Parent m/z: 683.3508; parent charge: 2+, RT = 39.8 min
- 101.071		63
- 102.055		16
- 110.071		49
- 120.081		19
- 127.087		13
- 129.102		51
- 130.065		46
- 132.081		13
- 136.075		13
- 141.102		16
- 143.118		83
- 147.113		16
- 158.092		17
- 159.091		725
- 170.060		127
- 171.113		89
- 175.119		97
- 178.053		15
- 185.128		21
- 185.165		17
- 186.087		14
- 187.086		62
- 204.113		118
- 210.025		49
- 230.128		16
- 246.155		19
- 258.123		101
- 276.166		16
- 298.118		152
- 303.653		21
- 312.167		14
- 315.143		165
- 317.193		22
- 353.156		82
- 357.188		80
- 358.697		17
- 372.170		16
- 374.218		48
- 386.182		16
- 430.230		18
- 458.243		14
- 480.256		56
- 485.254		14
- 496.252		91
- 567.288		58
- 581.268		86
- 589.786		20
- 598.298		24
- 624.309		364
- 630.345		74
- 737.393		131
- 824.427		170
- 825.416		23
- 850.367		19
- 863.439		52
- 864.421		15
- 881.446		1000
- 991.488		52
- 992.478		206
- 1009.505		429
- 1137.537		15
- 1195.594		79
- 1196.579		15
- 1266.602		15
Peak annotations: y1 +R 175.119, y2 +A 246.155, y3 +A 317.193, y4 +Y 480.256, y5 +S 567.288, y6 +G 624.309, y7 +I 737.393, y8 +S 824.427, y9 +G 881.446, y10 +Q 1009.505, y11 +W 1195.594, y11(2+) 598.298, b2 +VA 171.113, b3 +W 357.188, b4 +Q 485.254, y1-NH3 158.092, y6-H2O(2+) 303.653, y9-H2O 863.439, y9-NH3 864.421, y10-H2O 991.488, y10-NH3 992.478, y10-H2O(2+) 496.252, y11-NH3(2+) 589.786, a2 143.118, internal QG 186.087, internal AW-CO 230.128, internal AW 258.123, internal WQ 315.143, internal AWQ 386.182, imm(Q) 101.071, imm(Y) 136.075, imm(W) 159.091
Best hit: VAWQGSIGSYAAR
Estimated confidence: high, 99%
Mods: none
Formula: C61H92N18O18
Intensity explained: 77%
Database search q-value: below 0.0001
Species: Amycolatopsis mediterranei
Observed mass: 1364.687 Da
Order not fixed by the main ion series: V1-A2

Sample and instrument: Sample source (organism): Amycolatopsis mediterranei S699. Conditions of this sample: material: cells. Enzyme used for proteolysis: trypsin. The mass spectrometer used for acquisition was Q Exactive.